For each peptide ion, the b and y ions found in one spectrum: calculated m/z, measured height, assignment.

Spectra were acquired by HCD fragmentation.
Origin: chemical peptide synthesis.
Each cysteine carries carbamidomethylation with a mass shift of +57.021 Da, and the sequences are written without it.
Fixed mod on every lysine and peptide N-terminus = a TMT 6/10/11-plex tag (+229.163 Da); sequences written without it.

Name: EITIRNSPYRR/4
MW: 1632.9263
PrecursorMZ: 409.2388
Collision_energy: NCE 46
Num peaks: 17
166.114 1 y2++
175.119 87 y1
247.645 1 y3++
296.172 6 y4++
331.220 46 y2
339.688 4 y5++
359.213 100 b1
396.709 5 y6++
421.768 10 b5++
472.297 32 b2
478.790 6 b6++
494.283 1 y3
531.302 4 y8++
573.345 20 b3
591.336 2 y4
678.368 1 y5
686.429 4 b4

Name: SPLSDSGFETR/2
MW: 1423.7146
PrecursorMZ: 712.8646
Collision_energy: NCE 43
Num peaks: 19
175.119 62 y1
276.167 100 y2
317.202 72 b1
405.209 4 y3
414.255 2 b2
527.339 17 b3
552.278 3 y4
609.299 6 y5
614.371 7 b4
696.331 64 y6
729.398 21 b5
811.358 4 y7
816.430 6 b6
873.452 17 b7
898.390 7 y8
1011.474 4 y9
1020.520 3 b8
1108.527 13 y10
1149.562 1 b9

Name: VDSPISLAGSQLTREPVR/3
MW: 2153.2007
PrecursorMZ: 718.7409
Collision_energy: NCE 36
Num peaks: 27
175.119 77 y1
329.239 26 b1
371.240 49 y3
444.266 54 b2
500.283 11 y4
531.298 37 b3
543.307 3 y9++
607.336 6 y11++
663.878 6 y12++
707.394 9 y13++
741.434 29 b5
757.432 3 y6
812.462 29 y15++
827.970 14 b14++
828.466 51 b6
855.979 100 y16++
892.491 37 b15++
913.492 37 y17++
941.018 9 b16++
941.551 20 b7
990.552 46 b17++
998.574 43 y8
1012.588 11 b8
1069.609 9 b9
1142.628 6 y10
1213.665 6 y11
1397.784 6 b12

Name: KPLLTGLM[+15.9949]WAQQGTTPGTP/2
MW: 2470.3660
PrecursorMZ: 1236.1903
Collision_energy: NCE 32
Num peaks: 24
116.071 8 y1
217.118 9 y2
274.140 4 y3
371.193 71 y4
472.240 18 y5
587.428 100 b1
757.962 36 b9++
793.481 55 b10++
797.565 19 b3
857.510 55 b11++
910.649 26 b4
921.539 47 b12++
950.050 27 b13++
1000.574 27 b14++
1011.697 21 b5
1051.098 22 b15++
1068.718 6 b6
1128.135 3 b17++
1178.659 7 b18++
1181.802 28 b7
1328.838 21 b8
1514.917 12 b9
1585.954 14 b10
1714.013 6 b11

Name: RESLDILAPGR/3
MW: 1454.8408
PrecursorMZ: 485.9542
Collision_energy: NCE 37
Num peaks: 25
165.100 4 y3++
175.119 12 y1
193.639 3 b1++
232.140 1 y2
258.161 3 b2++
301.677 5 b3++
329.193 21 y3
358.219 4 b4++
400.230 25 y4
415.732 100 b5++
472.274 15 b6++
513.314 25 y5
515.314 2 b2
528.816 15 b7++
564.335 8 b8++
626.398 24 y6
641.372 2 b10++
715.430 1 b4
741.425 6 y7
830.457 12 b5
854.509 2 y8
941.541 2 y9
943.541 5 b6
1056.625 1 b7
1127.662 1 b8

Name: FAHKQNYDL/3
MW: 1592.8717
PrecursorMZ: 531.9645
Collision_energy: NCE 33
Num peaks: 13
132.102 11 y1
247.129 16 y2
293.171 24 b3++
377.239 8 b1
410.192 3 y3
448.276 35 b2
471.800 100 b4++
535.829 49 b5++
585.335 8 b3
592.851 59 b6++
674.382 11 b7++
731.896 24 b8++
1009.552 3 y6

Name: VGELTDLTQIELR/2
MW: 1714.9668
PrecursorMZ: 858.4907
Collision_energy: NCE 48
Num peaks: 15
175.119 100 y1
288.203 87 y2
329.239 47 b1
386.260 30 b2
417.246 10 y3
515.303 89 b3
628.387 34 b4
729.434 17 b5
759.436 4 y6
844.461 97 b6
872.520 34 y7
957.545 16 b7
987.547 3 y8
1058.593 7 b8
1387.743 6 y12

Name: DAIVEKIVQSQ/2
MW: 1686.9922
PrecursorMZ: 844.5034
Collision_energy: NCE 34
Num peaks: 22
147.076 3 y1
234.108 2 y2
345.197 53 b1
362.167 4 y3
416.234 47 b2
461.235 1 y4
529.318 49 b3
557.847 85 b6++
614.389 100 b7++
628.387 26 b4
663.924 98 b8++
727.953 82 b9++
757.429 26 b5
771.469 33 b10++
931.577 10 y6
1060.620 10 y7
1114.687 6 b6
1159.688 10 y8
1227.771 4 b7
1272.772 4 y9
1326.840 4 b8
1343.810 6 y10

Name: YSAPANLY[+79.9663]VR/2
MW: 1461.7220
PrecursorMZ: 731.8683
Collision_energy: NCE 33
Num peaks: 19
175.119 94 y1
274.187 12 y2
393.234 80 b1
456.721 3 y7++
480.266 60 b2
517.217 9 y3
551.303 100 b3
630.301 11 y4
648.355 4 b4
719.393 22 b5
744.344 13 y5
815.381 8 y6
833.435 32 b6
912.434 70 y7
946.520 15 b7
983.471 19 y8
1070.503 42 y9
1189.549 13 b8
1288.618 17 b9